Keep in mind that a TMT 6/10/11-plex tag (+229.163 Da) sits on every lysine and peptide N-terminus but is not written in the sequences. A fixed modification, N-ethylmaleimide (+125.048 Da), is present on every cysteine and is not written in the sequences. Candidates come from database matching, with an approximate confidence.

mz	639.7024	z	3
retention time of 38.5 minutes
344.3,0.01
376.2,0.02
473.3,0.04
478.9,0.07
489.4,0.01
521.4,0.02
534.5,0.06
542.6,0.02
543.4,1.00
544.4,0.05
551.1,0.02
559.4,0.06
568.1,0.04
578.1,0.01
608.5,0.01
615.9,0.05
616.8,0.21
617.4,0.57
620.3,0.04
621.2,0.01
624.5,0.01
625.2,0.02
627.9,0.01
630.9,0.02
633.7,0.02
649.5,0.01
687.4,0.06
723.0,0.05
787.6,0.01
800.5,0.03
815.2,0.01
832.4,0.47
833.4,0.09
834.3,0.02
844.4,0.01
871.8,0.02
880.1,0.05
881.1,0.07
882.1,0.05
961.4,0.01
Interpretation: NEFPDERIPTLK 99%
Modified residues: only the fixed ones | Molecular formula: C81[13C]8H143N19[15N]2O25 | Calculated mass: 1916.0773 Da | Precursor mass error: +4.2 ppm | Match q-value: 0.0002 | Species: Mus musculus
What each peak is: 473.3: b2, 478.9: y6++, 534.5: y7-H2O++, 543.4: y7++, 559.4: b7++, 615.9: b8++, 620.3: b3, 621.2: b3 13C, 687.4: y4, 723.0: y10++, 800.5: y5, 832.4: b5, 833.4: b5 13C, 961.4: b6

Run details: This sample is of Mus musculus origin. Proteolysis: trypsin. Instrument = LTQ Orbitrap Velos; fragmentation = CID. MS2 resolution: low (0.5 m/z tolerance).